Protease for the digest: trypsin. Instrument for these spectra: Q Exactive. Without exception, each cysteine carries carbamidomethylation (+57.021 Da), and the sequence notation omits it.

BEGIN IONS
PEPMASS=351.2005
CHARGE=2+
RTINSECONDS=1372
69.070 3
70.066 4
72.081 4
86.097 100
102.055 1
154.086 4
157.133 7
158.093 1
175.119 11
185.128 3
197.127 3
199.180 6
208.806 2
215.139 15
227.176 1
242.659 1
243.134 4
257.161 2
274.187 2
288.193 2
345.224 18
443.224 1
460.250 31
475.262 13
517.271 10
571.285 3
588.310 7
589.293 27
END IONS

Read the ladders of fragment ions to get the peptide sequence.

A precursor at m/z 351.2005 with charge 2+ means a neutral mass of 700.386 Da.

From the C-terminus, the y series, with water plus one proton (19.018) as its origin:
y1 175.119: +156.101 = R
y2 274.187: +99.068 = V
y3 345.224: +71.037 = A
y4 460.250: +115.026 = D
y5 517.271: +57.021 = G
y6 588.310: +71.039 = A
Last y ion to MH+: 113.08 = L/I

Record: peptide LAGDAVR, matched; mass 700.387 Da, calculated. Caveat: nothing in these steps tells L from I.

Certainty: 99%
Matched peaks: 72.081 imm(V); 86.097 imm(L/I); 157.133 a2; 158.093 y1-17; 175.119 y1; 185.128 b2; 257.161 y2-17; 274.187 y2; 345.224 y3; 443.224 y4-17; 460.250 y4; 517.271 y5; 571.285 y6-17; 588.310 y6